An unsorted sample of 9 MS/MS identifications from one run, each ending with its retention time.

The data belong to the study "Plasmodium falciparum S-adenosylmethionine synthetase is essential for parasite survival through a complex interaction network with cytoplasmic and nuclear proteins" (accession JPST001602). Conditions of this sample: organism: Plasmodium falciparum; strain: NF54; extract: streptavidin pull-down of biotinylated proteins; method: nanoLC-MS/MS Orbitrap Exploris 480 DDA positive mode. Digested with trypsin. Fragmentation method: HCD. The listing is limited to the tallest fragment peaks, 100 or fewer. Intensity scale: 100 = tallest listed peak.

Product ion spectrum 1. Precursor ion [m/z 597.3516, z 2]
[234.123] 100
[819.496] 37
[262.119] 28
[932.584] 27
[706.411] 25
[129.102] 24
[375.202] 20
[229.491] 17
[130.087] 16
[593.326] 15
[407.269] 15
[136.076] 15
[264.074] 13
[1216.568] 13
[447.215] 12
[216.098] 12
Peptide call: NFIIIADLFK
Match confidence: very strong
Peak assignments: [(129.10, "y1-H2O"), (130.09, "y1-NH3"), (234.12, "a2"), (262.12, "b2"), (375.20, "b3"), (407.27, "y3"), (593.33, "y5"), (706.41, "y6"), (819.50, "y7"), (932.58, "y8")]
Eluted at 45.9 min

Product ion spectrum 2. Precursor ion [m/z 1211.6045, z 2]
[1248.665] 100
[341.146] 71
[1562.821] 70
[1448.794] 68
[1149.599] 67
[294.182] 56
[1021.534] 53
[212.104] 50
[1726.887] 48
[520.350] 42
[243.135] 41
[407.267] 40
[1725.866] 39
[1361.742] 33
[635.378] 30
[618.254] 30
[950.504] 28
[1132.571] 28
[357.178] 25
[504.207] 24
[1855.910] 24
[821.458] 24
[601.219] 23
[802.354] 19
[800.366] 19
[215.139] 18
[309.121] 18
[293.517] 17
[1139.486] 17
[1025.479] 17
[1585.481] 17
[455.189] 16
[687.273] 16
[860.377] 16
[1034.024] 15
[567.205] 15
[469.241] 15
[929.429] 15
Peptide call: IENPNEYNSIVQAEWDIIFK
Match confidence: very strong
Peak assignments: [(212.10, "internal-NP"), (215.14, "a2"), (243.14, "b2"), (294.18, "y2"), (341.15, "internal-ENP"), (357.18, "b3"), (407.27, "y3"), (455.19, "internal-ENPN"), (504.21, "internal-PNEY"), (520.35, "y4"), (618.25, "internal-PNEYN"), (635.38, "y5"), (821.46, "y6"), (860.38, "b7"), (950.50, "y7"), (1021.53, "y8"), (1132.57, "y9-NH3"), (1149.60, "y9"), (1248.67, "y10"), (1361.74, "y11"), (1448.79, "y12"), (1562.82, "y13")]
Eluted at 45.6 min

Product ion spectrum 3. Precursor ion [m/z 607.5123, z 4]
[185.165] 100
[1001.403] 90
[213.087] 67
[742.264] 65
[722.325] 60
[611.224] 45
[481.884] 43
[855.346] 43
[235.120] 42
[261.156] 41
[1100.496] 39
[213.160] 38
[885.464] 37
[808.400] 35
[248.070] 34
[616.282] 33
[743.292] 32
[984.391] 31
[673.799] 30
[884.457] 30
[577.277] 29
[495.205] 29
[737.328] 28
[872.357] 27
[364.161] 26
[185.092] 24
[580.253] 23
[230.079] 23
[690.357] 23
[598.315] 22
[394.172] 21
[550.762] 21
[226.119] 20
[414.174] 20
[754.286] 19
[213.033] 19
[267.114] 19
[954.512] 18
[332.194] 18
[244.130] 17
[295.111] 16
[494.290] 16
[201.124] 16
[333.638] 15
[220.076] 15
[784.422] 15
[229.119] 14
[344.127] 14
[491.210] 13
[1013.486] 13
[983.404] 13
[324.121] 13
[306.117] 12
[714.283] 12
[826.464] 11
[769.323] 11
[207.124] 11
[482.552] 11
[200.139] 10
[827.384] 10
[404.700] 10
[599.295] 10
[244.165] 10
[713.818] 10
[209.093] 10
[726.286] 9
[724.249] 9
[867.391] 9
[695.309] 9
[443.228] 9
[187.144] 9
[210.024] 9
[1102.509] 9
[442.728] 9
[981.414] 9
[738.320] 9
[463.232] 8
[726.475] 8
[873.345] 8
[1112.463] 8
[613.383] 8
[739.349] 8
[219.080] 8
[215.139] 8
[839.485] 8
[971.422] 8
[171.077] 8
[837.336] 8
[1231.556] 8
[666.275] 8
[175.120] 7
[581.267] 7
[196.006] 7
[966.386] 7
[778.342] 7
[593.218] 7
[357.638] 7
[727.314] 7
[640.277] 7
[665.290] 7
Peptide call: SC[Carbamidomethyl]PHEMIEPDMSEGHINMANK
Match confidence: very strong
Peak assignments: [(220.08, "a2"), (244.13, "y2-NH3"), (248.07, "b2"), (261.16, "y2"), (306.12, "b5++"), (332.19, "y3"), (344.13, "internal-PDM"), (364.16, "internal-PHE"), (442.73, "y8++"), (443.23, "y8++ isotope"), (463.23, "y4"), (481.88, "y13+++"), (495.21, "internal-PHEM"), (550.76, "y10++"), (577.28, "y5"), (593.22, "b5-H2O"), (611.22, "b5"), (616.28, "y11++"), (665.29, "y12-NH3++"), (673.80, "y12++"), (690.36, "y6"), (713.82, "y13-NH3++"), (722.33, "y13++"), (724.25, "b6-H2O"), (727.31, "y19+++"), (737.33, "internal-PHEMIE"), (742.26, "b6"), (837.34, "b7-H2O"), (855.35, "b7"), (966.39, "b8-H2O"), (984.39, "b8"), (1013.49, "y9"), (1231.56, "y11")]
Eluted at 23.9 min

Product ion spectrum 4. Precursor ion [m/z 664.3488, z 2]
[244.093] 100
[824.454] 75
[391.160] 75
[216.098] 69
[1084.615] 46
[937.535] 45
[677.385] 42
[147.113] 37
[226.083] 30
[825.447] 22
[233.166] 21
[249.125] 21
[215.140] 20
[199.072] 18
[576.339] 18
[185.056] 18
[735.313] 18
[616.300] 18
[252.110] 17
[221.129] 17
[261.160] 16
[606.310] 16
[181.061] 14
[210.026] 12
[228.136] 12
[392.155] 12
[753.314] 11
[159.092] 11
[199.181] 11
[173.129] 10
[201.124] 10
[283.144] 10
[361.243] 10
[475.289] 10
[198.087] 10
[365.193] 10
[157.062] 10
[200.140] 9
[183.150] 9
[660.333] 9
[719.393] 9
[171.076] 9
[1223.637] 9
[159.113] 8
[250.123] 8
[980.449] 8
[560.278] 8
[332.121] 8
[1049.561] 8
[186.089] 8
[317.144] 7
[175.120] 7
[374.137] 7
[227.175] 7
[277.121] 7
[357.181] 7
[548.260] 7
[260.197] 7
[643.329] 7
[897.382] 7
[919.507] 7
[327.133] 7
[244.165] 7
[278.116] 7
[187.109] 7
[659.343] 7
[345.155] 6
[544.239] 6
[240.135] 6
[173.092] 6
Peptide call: NEFLFTTNTLK
Match confidence: very strong
Peak assignments: [(147.11, "y1"), (215.14, "internal-TL"), (216.10, "a2"), (221.13, "internal-FT-CO"), (226.08, "b2-H2O"), (233.17, "internal-FL-CO"), (244.09, "b2"), (249.13, "internal-FT"), (260.20, "y2"), (261.16, "internal-FL"), (277.12, "internal-EF"), (317.14, "internal-TTN"), (361.24, "y3"), (374.14, "b3-NH3"), (391.16, "b3"), (475.29, "y4"), (576.34, "y5"), (677.39, "y6"), (824.45, "y7"), (937.54, "y8"), (1084.62, "y9")]
Eluted at 32.9 min

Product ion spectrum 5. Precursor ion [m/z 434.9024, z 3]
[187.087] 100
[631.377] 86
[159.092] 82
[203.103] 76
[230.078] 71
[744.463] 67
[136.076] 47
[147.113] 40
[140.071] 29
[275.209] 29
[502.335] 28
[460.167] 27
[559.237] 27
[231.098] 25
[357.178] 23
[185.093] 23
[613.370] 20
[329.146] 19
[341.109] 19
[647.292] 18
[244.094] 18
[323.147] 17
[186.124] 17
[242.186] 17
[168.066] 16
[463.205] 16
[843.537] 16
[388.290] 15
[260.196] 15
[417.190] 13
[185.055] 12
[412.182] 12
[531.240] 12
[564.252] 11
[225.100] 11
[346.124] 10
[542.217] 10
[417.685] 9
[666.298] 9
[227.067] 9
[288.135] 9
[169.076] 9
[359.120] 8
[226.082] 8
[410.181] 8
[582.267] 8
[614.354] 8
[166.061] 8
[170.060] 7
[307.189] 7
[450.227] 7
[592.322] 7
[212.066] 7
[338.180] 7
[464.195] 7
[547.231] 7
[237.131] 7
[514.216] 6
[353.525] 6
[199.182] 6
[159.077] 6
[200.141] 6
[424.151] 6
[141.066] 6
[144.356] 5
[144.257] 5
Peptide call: TEDNVIENLKK
Match confidence: very strong
Peak assignments: [(147.11, "y1"), (203.10, "a2"), (231.10, "b2"), (275.21, "y2"), (307.19, "y5-H2O++"), (329.15, "internal-DNV"), (341.11, "internal-EDN-H2O"), (346.12, "b3"), (357.18, "internal-IEN"), (359.12, "internal-EDN"), (388.29, "y3"), (460.17, "b4"), (502.34, "y4"), (531.24, "a5"), (542.22, "b5-NH3"), (559.24, "b5"), (592.32, "y10-H2O++"), (613.37, "y5-H2O"), (614.35, "y5-NH3"), (631.38, "y5"), (744.46, "y6"), (843.54, "y7")]
Eluted at 21.3 min

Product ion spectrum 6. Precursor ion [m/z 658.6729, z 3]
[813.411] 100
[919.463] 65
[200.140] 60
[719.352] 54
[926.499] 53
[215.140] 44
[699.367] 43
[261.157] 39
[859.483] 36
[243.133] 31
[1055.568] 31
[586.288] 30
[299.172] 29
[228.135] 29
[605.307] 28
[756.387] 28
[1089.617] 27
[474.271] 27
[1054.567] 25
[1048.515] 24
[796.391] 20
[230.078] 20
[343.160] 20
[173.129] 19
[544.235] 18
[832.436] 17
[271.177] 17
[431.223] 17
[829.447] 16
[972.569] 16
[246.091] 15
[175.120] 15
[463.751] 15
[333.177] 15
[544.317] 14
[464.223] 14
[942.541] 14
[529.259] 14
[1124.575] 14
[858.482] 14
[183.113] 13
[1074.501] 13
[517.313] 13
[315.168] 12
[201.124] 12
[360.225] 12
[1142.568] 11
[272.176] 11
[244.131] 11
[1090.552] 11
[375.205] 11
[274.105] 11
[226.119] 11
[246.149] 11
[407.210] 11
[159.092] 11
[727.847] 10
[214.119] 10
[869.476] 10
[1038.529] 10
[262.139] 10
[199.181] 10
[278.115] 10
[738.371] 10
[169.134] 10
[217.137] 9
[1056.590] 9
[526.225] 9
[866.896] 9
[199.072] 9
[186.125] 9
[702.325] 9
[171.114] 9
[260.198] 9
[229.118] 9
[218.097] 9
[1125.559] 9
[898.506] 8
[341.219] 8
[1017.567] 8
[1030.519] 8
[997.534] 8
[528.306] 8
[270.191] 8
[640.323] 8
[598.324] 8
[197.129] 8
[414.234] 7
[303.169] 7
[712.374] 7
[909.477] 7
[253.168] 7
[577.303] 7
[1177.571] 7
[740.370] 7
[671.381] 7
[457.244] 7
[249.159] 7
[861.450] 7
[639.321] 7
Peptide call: KGDIDGLNLESLNMNVNK
Match confidence: very strong
Peak assignments: [(186.13, "b2"), (244.13, "y2-NH3"), (261.16, "y2"), (315.17, "internal-SLN"), (341.22, "internal-LNL"), (360.23, "y3"), (407.21, "b8++"), (414.23, "b4"), (457.24, "y4-NH3"), (463.75, "b9++"), (474.27, "y4"), (529.26, "b5"), (586.29, "b6"), (605.31, "y5"), (699.37, "b7"), (702.33, "y6-NH3"), (719.35, "y6"), (796.39, "b8-NH3"), (813.41, "b8"), (832.44, "y7"), (898.51, "a9"), (909.48, "b9-NH3"), (919.46, "y8"), (926.50, "b9"), (1030.52, "y9-H2O"), (1038.53, "b10-NH3"), (1048.52, "y9"), (1124.58, "b11-H2O"), (1125.56, "b11-NH3"), (1142.57, "b11")]
Eluted at 32.0 min

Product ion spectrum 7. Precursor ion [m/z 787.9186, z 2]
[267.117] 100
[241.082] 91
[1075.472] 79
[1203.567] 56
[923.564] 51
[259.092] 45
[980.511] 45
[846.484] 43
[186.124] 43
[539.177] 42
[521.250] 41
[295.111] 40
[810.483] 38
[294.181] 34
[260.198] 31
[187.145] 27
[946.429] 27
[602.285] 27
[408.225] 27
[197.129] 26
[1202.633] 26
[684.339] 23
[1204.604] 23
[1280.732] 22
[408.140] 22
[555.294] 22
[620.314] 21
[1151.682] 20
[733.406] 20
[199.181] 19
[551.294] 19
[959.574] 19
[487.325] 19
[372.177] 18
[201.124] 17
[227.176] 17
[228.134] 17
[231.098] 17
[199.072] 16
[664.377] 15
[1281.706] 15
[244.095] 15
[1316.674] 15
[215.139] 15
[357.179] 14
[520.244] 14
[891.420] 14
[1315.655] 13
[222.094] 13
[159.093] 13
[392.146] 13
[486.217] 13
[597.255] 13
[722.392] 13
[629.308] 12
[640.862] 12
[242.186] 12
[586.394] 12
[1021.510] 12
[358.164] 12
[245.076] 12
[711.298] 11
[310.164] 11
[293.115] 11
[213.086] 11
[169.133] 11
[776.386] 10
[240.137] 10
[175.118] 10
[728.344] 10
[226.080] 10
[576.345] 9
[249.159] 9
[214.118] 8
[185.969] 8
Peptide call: MYEDILSHVNILK
Match confidence: very strong
Peak assignments: [(242.19, "y2-H2O"), (260.20, "y2"), (267.12, "a2"), (295.11, "b2"), (358.16, "internal-EDI"), (408.14, "internal-YED"), (486.22, "b8-H2O++"), (487.33, "y4"), (539.18, "b4"), (576.35, "y10++"), (586.39, "y5"), (640.86, "y11++"), (722.39, "y12++"), (810.48, "y7"), (923.56, "y8"), (1151.68, "y10"), (1280.73, "y11"), (1315.66, "b11")]
Eluted at 35.7 min

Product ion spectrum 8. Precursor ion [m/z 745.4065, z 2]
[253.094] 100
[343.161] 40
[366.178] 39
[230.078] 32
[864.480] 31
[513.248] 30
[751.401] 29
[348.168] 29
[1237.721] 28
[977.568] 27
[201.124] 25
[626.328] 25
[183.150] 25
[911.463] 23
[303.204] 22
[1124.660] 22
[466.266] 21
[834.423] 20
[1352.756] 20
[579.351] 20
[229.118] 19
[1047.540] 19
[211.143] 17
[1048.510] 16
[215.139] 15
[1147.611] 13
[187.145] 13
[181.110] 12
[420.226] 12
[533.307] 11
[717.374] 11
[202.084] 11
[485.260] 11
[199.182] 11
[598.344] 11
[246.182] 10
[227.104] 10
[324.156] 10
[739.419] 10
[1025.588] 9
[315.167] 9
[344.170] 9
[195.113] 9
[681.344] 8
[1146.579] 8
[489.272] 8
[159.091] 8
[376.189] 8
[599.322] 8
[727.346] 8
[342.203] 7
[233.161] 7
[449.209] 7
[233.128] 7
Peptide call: HDLFLIGDLYGVK
Match confidence: very strong
Peak assignments: [(201.12, "internal-DL-CO"), (229.12, "internal-DL"), (246.18, "y2"), (253.09, "b2"), (303.20, "y3"), (348.17, "b3-H2O"), (366.18, "b3"), (376.19, "internal-DLF"), (466.27, "y4"), (489.27, "internal-DLFL"), (513.25, "b4"), (579.35, "y5"), (626.33, "b5"), (739.42, "b6"), (751.40, "y7"), (864.48, "y8"), (911.46, "b8"), (977.57, "y9"), (1237.72, "y11"), (1352.76, "y12")]
Eluted at 38.8 min

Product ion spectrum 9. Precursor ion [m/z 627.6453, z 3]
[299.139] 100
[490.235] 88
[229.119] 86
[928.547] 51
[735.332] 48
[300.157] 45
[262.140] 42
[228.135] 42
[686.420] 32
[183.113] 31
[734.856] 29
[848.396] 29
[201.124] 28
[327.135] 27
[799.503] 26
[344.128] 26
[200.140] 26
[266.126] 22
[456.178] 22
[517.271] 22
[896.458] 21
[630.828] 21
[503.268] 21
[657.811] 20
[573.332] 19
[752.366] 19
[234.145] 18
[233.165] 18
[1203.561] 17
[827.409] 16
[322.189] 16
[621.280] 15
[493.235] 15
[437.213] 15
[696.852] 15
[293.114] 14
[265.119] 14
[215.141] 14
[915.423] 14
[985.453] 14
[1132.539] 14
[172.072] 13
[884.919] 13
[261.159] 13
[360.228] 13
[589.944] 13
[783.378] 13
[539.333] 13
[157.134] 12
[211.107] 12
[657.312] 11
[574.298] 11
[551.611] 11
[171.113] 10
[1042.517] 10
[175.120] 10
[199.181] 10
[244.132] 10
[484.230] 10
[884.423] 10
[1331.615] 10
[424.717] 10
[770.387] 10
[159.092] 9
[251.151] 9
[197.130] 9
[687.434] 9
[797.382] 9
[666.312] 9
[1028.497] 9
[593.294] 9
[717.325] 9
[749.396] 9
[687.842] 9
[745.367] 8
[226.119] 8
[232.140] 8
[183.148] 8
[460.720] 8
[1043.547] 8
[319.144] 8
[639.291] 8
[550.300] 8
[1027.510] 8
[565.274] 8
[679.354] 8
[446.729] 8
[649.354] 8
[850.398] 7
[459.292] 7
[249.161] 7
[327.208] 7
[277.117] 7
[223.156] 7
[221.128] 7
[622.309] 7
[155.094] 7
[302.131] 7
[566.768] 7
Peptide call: IDAIHQAFHLNMPMDK
Match confidence: very strong
Peak assignments: [(201.12, "a2"), (211.11, "b2-H2O"), (229.12, "b2"), (244.13, "y2-H2O"), (262.14, "y2"), (300.16, "b3"), (302.13, "y5-H2O++"), (322.19, "internal-AIH"), (344.13, "internal-PMD"), (437.21, "internal-DAIH"), (484.23, "y8-H2O++"), (490.24, "y4"), (493.24, "y8++"), (517.27, "b9++"), (550.30, "b5"), (551.61, "y14+++"), (566.77, "y9++"), (621.28, "y5"), (622.31, "b11-NH3++"), (630.83, "b11++"), (657.31, "y11-H2O++"), (657.81, "y11-NH3++"), (666.31, "y11++"), (687.84, "b12-NH3++"), (734.86, "y12++"), (749.40, "b7"), (848.40, "y7"), (884.42, "y15++"), (884.92, "y15++ isotope"), (896.46, "b8"), (985.45, "y8"), (1132.54, "y9"), (1203.56, "y10"), (1331.62, "y11")]
Eluted at 31.3 min